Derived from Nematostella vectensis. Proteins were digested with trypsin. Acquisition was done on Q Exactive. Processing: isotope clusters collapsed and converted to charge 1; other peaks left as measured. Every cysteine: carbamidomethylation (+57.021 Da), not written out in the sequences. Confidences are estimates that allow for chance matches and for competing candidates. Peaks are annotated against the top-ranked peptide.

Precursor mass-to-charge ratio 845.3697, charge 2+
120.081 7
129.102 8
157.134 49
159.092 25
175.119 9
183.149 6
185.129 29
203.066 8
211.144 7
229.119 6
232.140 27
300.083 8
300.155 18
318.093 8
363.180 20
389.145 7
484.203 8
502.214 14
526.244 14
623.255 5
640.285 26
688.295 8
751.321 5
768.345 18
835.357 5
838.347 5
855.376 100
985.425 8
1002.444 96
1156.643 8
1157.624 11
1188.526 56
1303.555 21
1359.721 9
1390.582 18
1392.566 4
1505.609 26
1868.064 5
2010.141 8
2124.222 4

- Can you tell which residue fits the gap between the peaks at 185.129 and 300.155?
  A difference of 115.026 is observed; it matches aspartate (D), residue mass 115.027.

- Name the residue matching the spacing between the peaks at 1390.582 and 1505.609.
  The two peaks differ by 115.027; this matches aspartate (D), residue mass 115.027.

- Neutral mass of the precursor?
  Result 1688.725 Da; calc: (m/z − 1.00728) × 2.

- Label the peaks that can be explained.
  * 175.12 = y1
* 232.14 = y2
* 363.18 = y3
* 526.24 = y4
* 640.29 = y5
* 768.35 = y6
* 855.38 = y7
* 1002.44 = y8
* 1188.53 = y9
* 1303.56 = y10
* 1390.58 = y11
* 1505.61 = y12
* 185.13 = b2
* 300.16 = b3
* 502.21 = b5
* 688.30 = b6
* 835.36 = b7
* 623.26 = y5-NH3
* 751.32 = y6-NH3
* 838.35 = y7-NH3
* 985.43 = y8-NH3
* 484.20 = b5-H2O
* 157.13 = a2
* 203.07 = DS internal
* 229.12 = LD internal
* 300.08 = DSD-H2O internal
* 318.09 = DSD internal
* 389.15 = SDW internal
* 120.08 = immonium F
* 159.09 = immonium W

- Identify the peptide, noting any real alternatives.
  ALDSDWFSQNYMGR (0.99)

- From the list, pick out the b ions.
  b2, b3, b5, b6 and b7.